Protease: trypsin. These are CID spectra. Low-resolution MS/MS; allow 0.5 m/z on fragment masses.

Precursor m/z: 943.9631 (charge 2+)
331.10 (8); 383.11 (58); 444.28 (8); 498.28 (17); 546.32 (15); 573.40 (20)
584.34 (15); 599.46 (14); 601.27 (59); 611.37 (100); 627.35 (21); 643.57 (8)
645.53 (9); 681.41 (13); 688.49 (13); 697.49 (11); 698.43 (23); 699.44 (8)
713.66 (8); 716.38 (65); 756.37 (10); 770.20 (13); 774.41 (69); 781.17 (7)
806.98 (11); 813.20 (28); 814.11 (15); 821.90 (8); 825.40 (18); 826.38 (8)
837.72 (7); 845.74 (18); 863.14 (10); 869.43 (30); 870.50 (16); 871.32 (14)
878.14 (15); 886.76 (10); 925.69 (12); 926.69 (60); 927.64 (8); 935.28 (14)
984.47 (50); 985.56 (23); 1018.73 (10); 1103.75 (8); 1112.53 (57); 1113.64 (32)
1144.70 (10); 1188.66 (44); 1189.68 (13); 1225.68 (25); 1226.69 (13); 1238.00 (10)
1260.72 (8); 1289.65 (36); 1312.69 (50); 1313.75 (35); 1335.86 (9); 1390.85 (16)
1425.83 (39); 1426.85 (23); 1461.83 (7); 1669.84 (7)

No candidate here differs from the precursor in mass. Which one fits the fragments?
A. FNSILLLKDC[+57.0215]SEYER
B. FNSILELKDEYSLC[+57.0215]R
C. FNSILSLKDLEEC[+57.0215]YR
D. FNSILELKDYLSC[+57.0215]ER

Answer: C

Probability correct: 99%
Fragment assignments:
498.28 y3
627.35 y4
756.37 y5
869.43 y6
984.47 y7
1112.53 y8
1225.68 y9
1312.69 y10
1425.83 y11
713.66 y11²⁺
770.20 y12²⁺
1018.73 b9
1260.72 b11
331.10 b3-H2O
444.28 b4-H2O
645.53 b6-NH3
1103.75 a10
935.28 p-H2O²⁺
985.56 y7+i
1113.64 y8+i
1226.69 y9+i
1313.75 y10+i
1426.85 y11+i